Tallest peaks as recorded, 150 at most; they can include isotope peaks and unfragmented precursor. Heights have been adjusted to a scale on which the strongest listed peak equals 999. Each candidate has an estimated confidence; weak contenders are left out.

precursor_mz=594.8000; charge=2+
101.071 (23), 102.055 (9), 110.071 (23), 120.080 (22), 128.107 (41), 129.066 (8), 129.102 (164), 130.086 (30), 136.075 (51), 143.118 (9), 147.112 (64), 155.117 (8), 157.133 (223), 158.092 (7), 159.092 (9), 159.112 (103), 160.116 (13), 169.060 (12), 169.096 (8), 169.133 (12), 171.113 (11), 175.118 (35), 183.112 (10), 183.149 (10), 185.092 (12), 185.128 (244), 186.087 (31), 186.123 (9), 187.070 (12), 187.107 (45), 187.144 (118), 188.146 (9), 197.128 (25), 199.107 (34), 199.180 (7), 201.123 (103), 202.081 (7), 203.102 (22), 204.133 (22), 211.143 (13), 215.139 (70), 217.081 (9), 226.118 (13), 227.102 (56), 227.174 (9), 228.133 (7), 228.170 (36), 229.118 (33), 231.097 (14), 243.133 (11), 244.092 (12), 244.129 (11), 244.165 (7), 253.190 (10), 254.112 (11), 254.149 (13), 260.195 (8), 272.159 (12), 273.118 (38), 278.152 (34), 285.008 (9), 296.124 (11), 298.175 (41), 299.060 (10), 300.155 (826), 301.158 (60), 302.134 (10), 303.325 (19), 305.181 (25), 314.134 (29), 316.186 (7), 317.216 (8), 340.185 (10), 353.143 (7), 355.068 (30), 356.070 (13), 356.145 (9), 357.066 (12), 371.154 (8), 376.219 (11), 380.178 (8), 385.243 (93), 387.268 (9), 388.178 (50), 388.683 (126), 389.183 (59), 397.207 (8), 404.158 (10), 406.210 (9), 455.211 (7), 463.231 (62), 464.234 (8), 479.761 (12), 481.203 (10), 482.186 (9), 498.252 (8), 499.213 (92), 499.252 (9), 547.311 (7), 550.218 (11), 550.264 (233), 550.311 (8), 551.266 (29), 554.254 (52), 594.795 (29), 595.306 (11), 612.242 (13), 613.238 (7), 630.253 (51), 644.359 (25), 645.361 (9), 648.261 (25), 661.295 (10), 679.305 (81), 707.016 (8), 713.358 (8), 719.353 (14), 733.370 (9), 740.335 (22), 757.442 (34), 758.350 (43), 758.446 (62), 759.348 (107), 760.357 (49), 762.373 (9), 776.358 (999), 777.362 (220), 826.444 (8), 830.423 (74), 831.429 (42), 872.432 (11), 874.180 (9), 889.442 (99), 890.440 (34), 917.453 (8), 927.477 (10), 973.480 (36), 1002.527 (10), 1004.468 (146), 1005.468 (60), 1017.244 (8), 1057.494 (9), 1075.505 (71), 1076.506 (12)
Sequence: LADLPESGQMK
Confidence in the match: very high
Mass error: -0.1 ppm; Explained intensity: 70%; Bonds covered: 10 of 10; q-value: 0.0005; Order taken from the database: none
Assignments:
101.071	imm(Q)
102.055	imm(E)
129.102	y1-H2O
130.086	y1-NH3
147.112	y1
157.133	a2
158.092	internal GQ-CO
183.149	internal LP-CO
185.128	b2
186.087	internal GQ
187.070	internal AD
199.107	internal PE-CO
201.123	internal DL-CO
211.143	internal LP
217.081	internal ES
227.102	internal PE
229.118	internal DL
272.159	a3
273.118	internal SGQ
278.152	y2
296.124	internal PES-H2O
300.155	b3
301.158	b3 13C
314.134	internal PES
340.185	internal LPE
371.154	internal PESG
388.683	y7(2+)
389.183	y7(2+) 13C
397.207	internal ADLP
404.158	internal SGQM
406.210	y3
455.211	internal DLPE
463.231	y4
464.234	y4 13C
499.213	internal PESGQ
550.264	y5
551.266	y5 13C
594.795	precursor(2+)
630.253	internal PESGQM
661.295	y6-H2O
679.305	y6
758.350	y7-H2O
776.358	y7
777.362	y7 13C
889.442	y8
890.440	y8 13C
1004.468	y9
1005.468	y9 13C
1057.494	y10-H2O
1075.505	y10
1076.506	y10 13C

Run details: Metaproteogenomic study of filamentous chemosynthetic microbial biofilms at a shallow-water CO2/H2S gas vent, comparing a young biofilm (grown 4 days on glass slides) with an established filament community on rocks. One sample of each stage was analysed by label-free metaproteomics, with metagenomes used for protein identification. Conditions of this sample: organism: microbial mat metagenome (Epsilon- and Gammaproteobacteria); material: filamentous microbial biofilm; setting: shallow-water marine gas vent, about 3 m depth; extract: total protein, Laemmli buffer and urea, in-gel trypsin digest; method: label-free nanoLC-MS/MS, C18, Q Exactive HF, data-dependent acquisition. The proteins were cleaved with trypsin.